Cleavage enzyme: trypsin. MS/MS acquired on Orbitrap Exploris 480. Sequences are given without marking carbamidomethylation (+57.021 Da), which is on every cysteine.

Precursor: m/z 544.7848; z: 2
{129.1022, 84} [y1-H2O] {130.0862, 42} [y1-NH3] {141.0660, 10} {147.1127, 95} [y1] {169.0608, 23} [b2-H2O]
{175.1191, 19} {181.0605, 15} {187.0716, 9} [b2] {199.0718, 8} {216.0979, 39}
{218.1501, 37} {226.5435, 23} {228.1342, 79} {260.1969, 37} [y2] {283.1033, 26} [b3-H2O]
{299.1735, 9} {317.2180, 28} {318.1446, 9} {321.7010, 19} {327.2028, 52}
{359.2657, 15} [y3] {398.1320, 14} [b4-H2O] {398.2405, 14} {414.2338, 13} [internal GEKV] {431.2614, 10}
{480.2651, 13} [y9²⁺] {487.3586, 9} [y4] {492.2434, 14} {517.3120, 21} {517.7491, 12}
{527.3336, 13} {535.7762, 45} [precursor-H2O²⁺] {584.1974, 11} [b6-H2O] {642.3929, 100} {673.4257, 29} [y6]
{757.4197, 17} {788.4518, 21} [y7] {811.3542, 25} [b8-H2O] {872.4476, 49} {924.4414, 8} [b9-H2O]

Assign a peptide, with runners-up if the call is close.
EGNDGEKVLK, 99%